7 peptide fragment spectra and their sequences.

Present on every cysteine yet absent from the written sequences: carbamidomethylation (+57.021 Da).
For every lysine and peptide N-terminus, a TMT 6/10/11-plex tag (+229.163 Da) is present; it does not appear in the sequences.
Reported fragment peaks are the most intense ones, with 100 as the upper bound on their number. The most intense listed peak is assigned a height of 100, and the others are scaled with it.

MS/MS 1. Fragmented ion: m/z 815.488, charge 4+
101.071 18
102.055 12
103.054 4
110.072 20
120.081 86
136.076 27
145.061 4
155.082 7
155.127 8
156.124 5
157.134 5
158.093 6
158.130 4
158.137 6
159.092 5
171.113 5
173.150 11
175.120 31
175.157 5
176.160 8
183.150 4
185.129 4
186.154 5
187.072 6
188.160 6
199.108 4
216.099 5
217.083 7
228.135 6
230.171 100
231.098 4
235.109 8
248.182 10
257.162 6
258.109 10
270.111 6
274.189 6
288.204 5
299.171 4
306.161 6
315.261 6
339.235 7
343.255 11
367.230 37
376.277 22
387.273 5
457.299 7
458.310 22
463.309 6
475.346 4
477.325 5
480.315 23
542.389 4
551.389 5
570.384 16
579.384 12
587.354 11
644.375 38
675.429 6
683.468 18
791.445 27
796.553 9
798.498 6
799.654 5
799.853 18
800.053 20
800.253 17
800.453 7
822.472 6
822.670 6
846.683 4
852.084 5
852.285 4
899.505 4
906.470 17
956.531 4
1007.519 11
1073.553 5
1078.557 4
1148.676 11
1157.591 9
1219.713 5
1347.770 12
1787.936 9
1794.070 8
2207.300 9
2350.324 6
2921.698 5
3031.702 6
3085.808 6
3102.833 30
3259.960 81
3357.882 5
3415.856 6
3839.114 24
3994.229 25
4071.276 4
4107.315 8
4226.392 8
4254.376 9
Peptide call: LNIIIIAEGAIDRNGKPISSSYVK
Confidence in the match: fairly confident, 90%
PTMs: only the fixed ones
Source protein: ATP-dependent 6-phosphofructokinase, liver type (PFKL, P17858)
Species: Homo sapiens
Explained peaks: 376.277 y1; 475.346 y2; 899.505 y6; 1794.070 y12; 2350.324 y18; 343.255 b1; 457.299 b2; 570.384 b3; 683.468 b4; 796.553 b5; 315.261 a1; 542.389 a3; 102.055 E immonium; 136.076 Y immonium; 230.171 intact tag

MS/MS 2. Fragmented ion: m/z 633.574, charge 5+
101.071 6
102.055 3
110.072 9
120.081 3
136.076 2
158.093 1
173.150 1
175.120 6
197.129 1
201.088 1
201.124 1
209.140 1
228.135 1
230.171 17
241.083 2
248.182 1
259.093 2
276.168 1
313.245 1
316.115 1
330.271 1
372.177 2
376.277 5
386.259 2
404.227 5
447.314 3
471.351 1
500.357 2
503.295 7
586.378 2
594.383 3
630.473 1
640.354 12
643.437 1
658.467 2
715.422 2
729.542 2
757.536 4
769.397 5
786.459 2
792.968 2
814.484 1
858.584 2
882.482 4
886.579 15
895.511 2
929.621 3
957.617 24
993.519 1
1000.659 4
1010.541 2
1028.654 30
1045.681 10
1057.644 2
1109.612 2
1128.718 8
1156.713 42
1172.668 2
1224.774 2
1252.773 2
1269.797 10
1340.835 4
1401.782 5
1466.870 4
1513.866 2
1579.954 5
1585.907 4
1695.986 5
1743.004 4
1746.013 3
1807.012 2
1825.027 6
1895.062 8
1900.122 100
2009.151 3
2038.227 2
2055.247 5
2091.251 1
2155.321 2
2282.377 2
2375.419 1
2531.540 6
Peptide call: KAVEAAQLAEDLKVQLEHVQTR
Confidence in the match: confident, 99%
PTMs: only the fixed ones
Source protein: E3 ubiquitin-protein ligase BRE1B (RNF40, O75150)
Species: Homo sapiens
Explained peaks: 175.120 y1; 276.168 y2; 404.227 y3; 503.295 y4; 640.354 y5; 769.397 y6; 882.482 y7; 1010.541 y8; 1109.612 y9; 1466.870 y10; 1579.954 y11; 1895.062 y14; 658.467 b2; 757.536 b3; 886.579 b4; 957.617 b5; 1028.654 b6; 1156.713 b7; 1269.797 b8; 1340.835 b9; 2055.247 b13; 2282.377 b15; 158.093 y1-NH3; 993.519 y8-NH3; 1807.012 y13-NH3; 1252.773 b8-NH3; 2038.227 b13-NH3; 630.473 a2; 729.542 a3; 858.584 a4; 929.621 a5; 1000.659 a6; 1128.718 a7; 201.088 internal EA; 228.135 internal VQ; 316.115 internal AED; 471.351 internal LK; 586.378 internal DLK; 715.422 internal EDLK; 101.071 Q immonium; 102.055 E immonium; 110.072 H immonium; 230.171 intact tag

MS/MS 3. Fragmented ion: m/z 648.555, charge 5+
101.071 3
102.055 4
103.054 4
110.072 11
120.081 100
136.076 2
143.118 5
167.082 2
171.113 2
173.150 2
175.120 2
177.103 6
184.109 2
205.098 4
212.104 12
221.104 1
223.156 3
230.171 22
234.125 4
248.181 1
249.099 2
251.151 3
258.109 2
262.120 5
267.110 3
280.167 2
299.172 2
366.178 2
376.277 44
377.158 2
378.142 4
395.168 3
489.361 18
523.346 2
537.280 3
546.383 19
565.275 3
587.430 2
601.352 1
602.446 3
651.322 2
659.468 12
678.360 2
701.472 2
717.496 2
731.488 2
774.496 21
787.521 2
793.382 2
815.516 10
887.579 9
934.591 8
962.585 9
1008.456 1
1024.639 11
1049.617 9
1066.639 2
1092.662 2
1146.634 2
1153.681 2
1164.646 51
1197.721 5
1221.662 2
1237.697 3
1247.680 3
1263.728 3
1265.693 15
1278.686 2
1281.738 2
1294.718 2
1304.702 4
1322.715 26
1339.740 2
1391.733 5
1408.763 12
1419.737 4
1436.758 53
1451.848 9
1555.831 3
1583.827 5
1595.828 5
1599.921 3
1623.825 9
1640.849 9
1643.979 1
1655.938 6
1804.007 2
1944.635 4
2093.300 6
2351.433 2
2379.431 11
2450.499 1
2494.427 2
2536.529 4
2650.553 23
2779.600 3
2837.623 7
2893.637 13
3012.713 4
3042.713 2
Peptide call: KNNFSDTGNFGFGIQEHIDLGIK
Confidence in the match: confident, 99%
PTMs: only the fixed ones
Source protein: Large ribosomal subunit protein uL5 (RPL11, P62913)
Species: Homo sapiens
Explained peaks: 376.277 y1; 489.361 y2; 546.383 y3; 659.468 y4; 774.496 y5; 887.579 y6; 1024.639 y7; 1153.681 y8; 1281.738 y9; 1451.848 y11; 1655.938 y13; 587.430 b1; 701.472 b2; 815.516 b3; 962.585 b4; 1049.617 b5; 1164.646 b6; 1265.693 b7; 1322.715 b8; 1436.758 b9; 1583.827 b10; 1640.849 b11; 1263.728 y9-H2O; 1146.634 b6-H2O; 1247.680 b7-H2O; 1304.702 b8-H2O; 1419.737 b9-NH3; 1623.825 b11-NH3; 787.521 a3; 934.591 a4; 1237.697 a7; 1294.718 a8; 1408.763 a9; 1555.831 a10; 143.118 internal GI-CO; 171.113 internal GI; 177.103 internal FG-CO; 205.098 internal FG; 223.156 internal HI-CO; 234.125 internal NF-CO; 249.099 internal EH-H2O; 251.151 internal HI; 258.109 internal QE; 262.120 internal NF; 267.110 internal EH; 299.172 internal GIQ; 366.178 internal HID; 377.158 internal QEH-H2O; 395.168 internal QEH; 101.071 Q immonium; 102.055 E immonium; 110.072 H immonium; 120.081 F immonium; 230.171 intact tag

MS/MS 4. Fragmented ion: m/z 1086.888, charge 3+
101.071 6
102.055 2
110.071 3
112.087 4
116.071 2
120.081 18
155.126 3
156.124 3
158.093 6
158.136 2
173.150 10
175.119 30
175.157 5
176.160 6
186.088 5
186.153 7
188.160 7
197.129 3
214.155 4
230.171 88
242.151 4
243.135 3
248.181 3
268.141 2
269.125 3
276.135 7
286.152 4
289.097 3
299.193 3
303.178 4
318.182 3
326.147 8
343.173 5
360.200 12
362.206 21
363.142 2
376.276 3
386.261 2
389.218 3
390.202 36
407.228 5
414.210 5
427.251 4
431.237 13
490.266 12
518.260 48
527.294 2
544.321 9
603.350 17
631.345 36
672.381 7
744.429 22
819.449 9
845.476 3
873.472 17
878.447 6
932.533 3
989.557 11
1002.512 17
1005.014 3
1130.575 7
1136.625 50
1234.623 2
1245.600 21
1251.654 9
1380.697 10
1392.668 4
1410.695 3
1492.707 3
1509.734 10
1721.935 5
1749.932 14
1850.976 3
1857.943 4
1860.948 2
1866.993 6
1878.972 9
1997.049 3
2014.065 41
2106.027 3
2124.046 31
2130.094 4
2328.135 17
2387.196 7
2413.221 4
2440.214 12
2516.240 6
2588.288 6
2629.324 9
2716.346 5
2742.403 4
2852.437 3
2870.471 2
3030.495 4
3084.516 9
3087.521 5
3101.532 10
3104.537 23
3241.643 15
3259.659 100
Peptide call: CQILEEQDFKEEDFGLFQLAGQR
Confidence in the match: confident, 99%
PTMs: only the fixed ones
Source protein: Glomulin (GLMN, Q92990)
Species: Homo sapiens
Explained peaks: 175.119 y1; 303.178 y2; 360.200 y3; 431.237 y4; 544.321 y5; 672.381 y6; 819.449 y7; 932.533 y8; 989.557 y9; 1136.625 y10; 1251.654 y11; 1380.697 y12; 1509.734 y13; 1866.993 y14; 2014.065 y15; 390.202 b1; 518.260 b2; 631.345 b3; 744.429 b4; 873.472 b5; 1002.512 b6; 1130.575 b7; 1245.600 b8; 1392.668 b9; 1749.932 b10; 1878.972 b11; 2440.214 b16; 158.093 y1-NH3; 286.152 y2-NH3; 343.173 y3-NH3; 414.210 y4-NH3; 527.294 y5-NH3; 1234.623 y11-NH3; 1492.707 y13-NH3; 1997.049 y15-NH3; 2852.437 y22-NH3; 1860.948 b11-H2O; 2106.027 b13-NH3; 362.206 a1; 490.266 a2; 603.350 a3; 845.476 a5; 1721.935 a10; 1850.976 a11; 186.088 internal GQ; 214.155 internal QI-CO; 242.151 internal QI; 243.135 internal LE; 276.135 internal FQ; 318.182 internal FGL; 389.218 internal LFQ; 101.071 Q immonium; 102.055 E immonium; 112.087 R-NH3 immonium; 120.081 F immonium; 230.171 intact tag

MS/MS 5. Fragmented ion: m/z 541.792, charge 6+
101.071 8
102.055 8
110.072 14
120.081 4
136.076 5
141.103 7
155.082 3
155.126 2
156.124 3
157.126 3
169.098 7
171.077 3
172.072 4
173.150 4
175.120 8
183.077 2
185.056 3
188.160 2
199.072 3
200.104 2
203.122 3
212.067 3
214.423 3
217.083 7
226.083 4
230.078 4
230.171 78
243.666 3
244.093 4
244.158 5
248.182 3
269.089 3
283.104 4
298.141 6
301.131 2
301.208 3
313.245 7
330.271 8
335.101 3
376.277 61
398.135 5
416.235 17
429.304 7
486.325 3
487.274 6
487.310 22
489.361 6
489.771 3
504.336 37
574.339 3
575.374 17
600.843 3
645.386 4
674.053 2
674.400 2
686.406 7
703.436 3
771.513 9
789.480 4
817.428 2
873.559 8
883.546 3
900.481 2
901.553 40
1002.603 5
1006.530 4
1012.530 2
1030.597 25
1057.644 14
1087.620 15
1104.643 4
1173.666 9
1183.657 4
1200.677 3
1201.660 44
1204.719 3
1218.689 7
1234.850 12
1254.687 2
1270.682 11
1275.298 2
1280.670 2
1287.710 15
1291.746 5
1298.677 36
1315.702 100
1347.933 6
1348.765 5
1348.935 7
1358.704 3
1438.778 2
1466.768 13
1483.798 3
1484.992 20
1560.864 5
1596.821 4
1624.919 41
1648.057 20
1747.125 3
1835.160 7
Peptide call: ADAGKEGNNPAENGDAKTDQAQK
Confidence in the match: confident, 99%
PTMs: only the fixed ones
Source protein: Non-histone chromosomal protein HMG-17 (HMGN2, P05204)
Species: Homo sapiens
Explained peaks: 376.277 y1; 504.336 y2; 575.374 y3; 703.436 y4; 674.400 y8++; 301.208 b1; 416.235 b2; 487.274 b3; 901.553 b5; 1030.597 b6; 1087.620 b7; 1201.660 b8; 1315.702 b9; 1483.798 b11; 486.325 y2-H2O; 487.310 y2-NH3; 244.158 y2-NH3++; 686.406 y4-NH3; 883.546 b5-H2O; 1183.657 b8-H2O; 1298.677 b9-NH3; 1466.768 b11-NH3; 873.559 a5; 1002.603 a6; 1173.666 a8; 1287.710 a9; 141.103 internal PA-CO; 169.098 internal PA; 172.072 internal GN; 199.072 internal TD-H2O; 200.104 internal QA; 217.083 internal TD; 226.083 internal EN-H2O; 244.093 internal EN; 298.141 internal PAE; 429.304 internal AK; 574.339 internal KTD; 101.071 Q immonium; 102.055 E immonium; 230.171 intact tag

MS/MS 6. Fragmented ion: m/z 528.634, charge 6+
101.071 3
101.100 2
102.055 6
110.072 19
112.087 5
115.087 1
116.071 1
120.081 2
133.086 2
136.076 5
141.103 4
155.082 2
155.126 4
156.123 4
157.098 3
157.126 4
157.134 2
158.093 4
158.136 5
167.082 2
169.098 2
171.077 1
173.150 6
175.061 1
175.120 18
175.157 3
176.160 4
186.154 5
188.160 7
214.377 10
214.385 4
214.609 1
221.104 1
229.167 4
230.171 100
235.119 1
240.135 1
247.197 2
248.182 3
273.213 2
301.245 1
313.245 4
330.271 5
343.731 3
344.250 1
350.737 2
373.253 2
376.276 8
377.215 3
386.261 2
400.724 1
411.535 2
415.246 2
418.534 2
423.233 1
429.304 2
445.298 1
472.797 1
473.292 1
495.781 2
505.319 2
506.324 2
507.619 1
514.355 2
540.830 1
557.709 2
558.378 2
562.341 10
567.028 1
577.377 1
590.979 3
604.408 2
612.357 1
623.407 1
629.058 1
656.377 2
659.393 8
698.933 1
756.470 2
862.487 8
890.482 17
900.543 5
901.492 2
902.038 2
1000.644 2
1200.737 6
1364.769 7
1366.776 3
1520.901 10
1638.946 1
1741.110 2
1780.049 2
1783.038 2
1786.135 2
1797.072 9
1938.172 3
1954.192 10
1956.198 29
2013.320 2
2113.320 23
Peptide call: RTHEHVSEKTSESPSKPGEK
Confidence in the match: fairly confident, 90%
PTMs: only the fixed ones
Source protein: Isoform 5 of Calpastatin (CAST, P20810-5)
Species: Homo sapiens
Explained peaks: 376.276 y1; 505.319 y2; 562.341 y3; 659.393 y4; 1200.737 y7; 377.215 b4++; 890.482 b5; 862.487 a5; 102.055 E immonium; 110.072 H immonium; 112.087 R-NH3 immonium; 230.171 intact tag

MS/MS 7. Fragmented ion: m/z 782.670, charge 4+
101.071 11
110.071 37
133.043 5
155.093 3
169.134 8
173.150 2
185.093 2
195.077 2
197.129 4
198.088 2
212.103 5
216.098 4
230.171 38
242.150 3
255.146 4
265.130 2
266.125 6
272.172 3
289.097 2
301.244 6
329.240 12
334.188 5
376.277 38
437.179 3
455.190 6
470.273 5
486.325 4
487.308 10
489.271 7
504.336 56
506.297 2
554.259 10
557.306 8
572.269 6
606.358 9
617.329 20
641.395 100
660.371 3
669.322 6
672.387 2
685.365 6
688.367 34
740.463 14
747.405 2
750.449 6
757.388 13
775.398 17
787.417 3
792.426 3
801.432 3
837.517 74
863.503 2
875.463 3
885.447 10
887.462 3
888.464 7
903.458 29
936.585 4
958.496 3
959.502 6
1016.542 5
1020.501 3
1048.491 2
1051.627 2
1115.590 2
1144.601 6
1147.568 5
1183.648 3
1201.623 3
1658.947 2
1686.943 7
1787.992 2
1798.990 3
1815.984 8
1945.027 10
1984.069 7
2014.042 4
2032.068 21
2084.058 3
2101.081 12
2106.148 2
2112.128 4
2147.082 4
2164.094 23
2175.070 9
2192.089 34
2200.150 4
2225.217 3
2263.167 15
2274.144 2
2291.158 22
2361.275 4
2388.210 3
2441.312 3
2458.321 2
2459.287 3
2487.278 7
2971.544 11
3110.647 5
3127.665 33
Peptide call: VCQASQLQGQKEESCVPVHQK
Confidence in the match: confident, 99%
PTMs: only the fixed ones
Source protein: A-kinase anchor protein 1, mitochondrial (AKAP1, Q92667)
Species: Homo sapiens
Explained peaks: 376.277 y1; 504.336 y2; 641.395 y3; 740.463 y4; 837.517 y5; 936.585 y6; 1183.648 y8; 1798.990 y11; 1984.069 y13; 2112.128 y14; 2225.217 y15; 329.240 b1; 489.271 b2; 617.329 b3; 688.367 b4; 775.398 b5; 903.458 b6; 1016.542 b7; 1144.601 b8; 1201.623 b9; 1686.943 b11; 1815.984 b12; 1945.027 b13; 2032.068 b14; 2192.089 b15; 2291.158 b16; 2388.210 b17; 2487.278 b18; 486.325 y2-H2O; 487.308 y2-NH3; 757.388 b5-H2O; 885.447 b6-H2O; 2014.042 b14-H2O; 2175.070 b15-NH3; 2274.144 b16-NH3; 301.244 a1; 660.371 a4; 747.405 a5; 875.463 a6; 1658.947 a11; 1787.992 a12; 2164.094 a15; 2263.167 a16; 2459.287 a18; 3127.665 parent; 169.134 internal VP-CO; 197.129 internal VP; 198.088 internal SQ-H2O; 216.098 internal SQ; 242.150 internal QL; 266.125 internal HQ; 289.097 internal CQ; 334.188 internal PVH; 672.387 internal GQKE; 101.071 Q immonium; 110.071 H immonium; 133.043 C(cam) immonium; 230.171 intact tag

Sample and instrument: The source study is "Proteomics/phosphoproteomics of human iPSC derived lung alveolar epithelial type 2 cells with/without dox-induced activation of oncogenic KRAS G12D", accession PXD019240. The biological source of the sample is Homo sapiens. Enzyme used for proteolysis: trypsin. Which instrument? Q Exactive HF-X. Processing: isotope clusters collapsed and converted to charge 1; other peaks left as measured.